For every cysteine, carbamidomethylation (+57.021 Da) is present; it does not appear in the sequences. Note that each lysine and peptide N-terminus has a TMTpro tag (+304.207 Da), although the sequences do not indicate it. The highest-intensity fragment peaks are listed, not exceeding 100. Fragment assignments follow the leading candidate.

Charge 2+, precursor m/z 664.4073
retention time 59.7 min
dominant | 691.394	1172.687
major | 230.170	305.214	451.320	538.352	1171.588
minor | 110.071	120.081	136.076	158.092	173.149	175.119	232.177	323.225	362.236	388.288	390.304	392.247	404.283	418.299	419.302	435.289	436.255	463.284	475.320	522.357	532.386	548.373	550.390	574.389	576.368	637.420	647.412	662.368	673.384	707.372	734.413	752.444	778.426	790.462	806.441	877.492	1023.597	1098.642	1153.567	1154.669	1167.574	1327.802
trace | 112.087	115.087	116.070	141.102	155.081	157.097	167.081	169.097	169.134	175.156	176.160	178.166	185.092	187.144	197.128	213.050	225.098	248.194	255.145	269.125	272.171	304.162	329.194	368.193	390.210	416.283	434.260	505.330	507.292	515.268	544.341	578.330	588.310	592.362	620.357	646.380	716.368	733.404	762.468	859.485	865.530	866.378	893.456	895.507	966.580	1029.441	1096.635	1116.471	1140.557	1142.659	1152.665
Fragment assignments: 451.320 y1; 538.352 y2; 637.420 y3; 752.444 y4; 865.530 y5; 966.580 y6; 362.236 b1; 463.284 b2; 576.368 b3; 691.394 b4; 790.462 b5; 877.492 b6; 673.384 b4-H2O; 859.485 b6-H2O; 435.289 a2; 548.373 a3; 762.468 a5; 1327.802 prec; 305.214 cleaved tag
Peptide: GTIDVSK, secure
Precursor error: -0.3 ppm
Explained intensity: 35%
Backbone bonds with an ion: 6 of 6
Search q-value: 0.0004
Protein: DNA polymerase delta subunit 2 (Pold2, O35654)
Position in protein: 146-152

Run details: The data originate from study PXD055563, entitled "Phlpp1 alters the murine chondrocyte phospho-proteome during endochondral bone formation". Taxonomy: Mus musculus. Recorded for this sample: material: chondrocytes; extract: total protein (unenriched); fraction: 06. For digestion, trypsin was used. Instrument | Orbitrap Fusion Lumos.